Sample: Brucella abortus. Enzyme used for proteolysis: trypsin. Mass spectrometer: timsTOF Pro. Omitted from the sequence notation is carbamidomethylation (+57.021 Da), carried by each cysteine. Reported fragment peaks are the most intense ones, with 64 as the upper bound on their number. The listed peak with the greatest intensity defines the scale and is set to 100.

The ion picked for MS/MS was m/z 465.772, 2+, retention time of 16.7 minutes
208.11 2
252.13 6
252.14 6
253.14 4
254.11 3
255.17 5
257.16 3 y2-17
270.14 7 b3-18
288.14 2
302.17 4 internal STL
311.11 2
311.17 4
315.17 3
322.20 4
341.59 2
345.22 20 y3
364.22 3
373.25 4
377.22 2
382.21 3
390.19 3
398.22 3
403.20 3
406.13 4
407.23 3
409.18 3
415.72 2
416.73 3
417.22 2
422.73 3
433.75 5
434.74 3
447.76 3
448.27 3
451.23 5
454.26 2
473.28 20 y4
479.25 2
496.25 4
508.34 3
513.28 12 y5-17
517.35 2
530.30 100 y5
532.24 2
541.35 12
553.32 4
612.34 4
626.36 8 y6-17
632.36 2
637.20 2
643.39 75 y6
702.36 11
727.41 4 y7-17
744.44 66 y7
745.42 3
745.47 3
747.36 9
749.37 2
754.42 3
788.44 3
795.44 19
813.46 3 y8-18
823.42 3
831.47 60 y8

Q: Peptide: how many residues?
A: 9 residues in total.

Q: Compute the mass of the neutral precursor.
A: Using (m/z − 1.00728) × 2, the mass is 929.529 Da.

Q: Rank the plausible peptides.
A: VSTLGQAVR [near certain]

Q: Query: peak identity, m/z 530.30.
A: For m/z 530.30, the assignment is y5: the last 5 residues (GQAVR), charge 1+.

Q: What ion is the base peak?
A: That's y5 at m/z 530.30, in other words the last 5 residues (GQAVR), charge 1+.